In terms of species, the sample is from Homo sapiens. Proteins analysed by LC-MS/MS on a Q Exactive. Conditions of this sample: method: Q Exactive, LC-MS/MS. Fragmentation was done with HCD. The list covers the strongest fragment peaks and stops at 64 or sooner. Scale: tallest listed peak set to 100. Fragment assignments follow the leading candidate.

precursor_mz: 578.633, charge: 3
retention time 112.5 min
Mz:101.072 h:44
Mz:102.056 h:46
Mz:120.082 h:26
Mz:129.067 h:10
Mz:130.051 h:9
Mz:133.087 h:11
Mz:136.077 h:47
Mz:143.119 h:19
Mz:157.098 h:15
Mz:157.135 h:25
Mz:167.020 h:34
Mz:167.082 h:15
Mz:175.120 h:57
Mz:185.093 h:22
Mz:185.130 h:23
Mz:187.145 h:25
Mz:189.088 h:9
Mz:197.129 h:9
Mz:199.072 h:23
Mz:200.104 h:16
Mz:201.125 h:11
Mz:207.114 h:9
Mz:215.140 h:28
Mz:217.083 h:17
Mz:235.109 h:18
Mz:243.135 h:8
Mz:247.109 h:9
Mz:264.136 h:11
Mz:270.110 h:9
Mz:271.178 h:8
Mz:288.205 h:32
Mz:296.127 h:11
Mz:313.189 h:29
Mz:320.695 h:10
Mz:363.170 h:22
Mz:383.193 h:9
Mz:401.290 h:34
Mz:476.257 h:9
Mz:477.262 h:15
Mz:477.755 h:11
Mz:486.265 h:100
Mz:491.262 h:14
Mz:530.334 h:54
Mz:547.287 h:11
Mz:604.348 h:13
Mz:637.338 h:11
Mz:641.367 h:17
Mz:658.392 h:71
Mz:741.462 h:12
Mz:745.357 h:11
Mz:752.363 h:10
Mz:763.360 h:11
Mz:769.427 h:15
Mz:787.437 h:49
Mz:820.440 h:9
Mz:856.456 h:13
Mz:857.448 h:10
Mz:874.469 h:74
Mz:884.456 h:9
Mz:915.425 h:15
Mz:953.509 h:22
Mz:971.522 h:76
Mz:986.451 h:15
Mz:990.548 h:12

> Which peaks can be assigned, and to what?
486.265 is y8²⁺, 971.522 is y8, 874.469 is y7, 658.392 is y5, 175.120 is y1, 530.334 is y4, 787.437 is y6, 136.077 is imm. Y, 102.056 is imm. E, 101.072 is imm. Q, 401.290 is y3, 288.205 is y2, 313.189 is b3, 215.140 is internal-EL-CO, 157.135 is a2, 185.130 is b2, 199.072 is internal-SE-H2O, 185.093 is internal-PS, 953.509 is y8-H2O, 363.170 is internal-AQY, 235.109 is internal-YA, 217.083 is internal-SE, 641.367 is y5-NH3, 200.104 is internal-AQ, 157.098 is internal-PS-CO, 167.082 is internal-PS-H2O, 477.262 is y8-H2O²⁺, 769.427 is y6-H2O, 856.456 is y7-H2O, 477.755 is y8-NH3²⁺, 745.357 is b7-H2O, 763.360 is b7, 547.287 is b5, 320.695 is y5-H2O²⁺, 857.448 is y7-NH3, 207.114 is internal-YA-CO, 476.257 is b4, 189.088 is internal-SE-CO, 271.178 is y2-NH3, 243.135 is internal-EL

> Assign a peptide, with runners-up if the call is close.
LAQYASEPSEQELLR (very high)

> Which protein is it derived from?
NADPH--cytochrome P450 reductase (POR, P16435), residues 389 to 403.

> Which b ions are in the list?
b2, b3, b4, b5 and b7.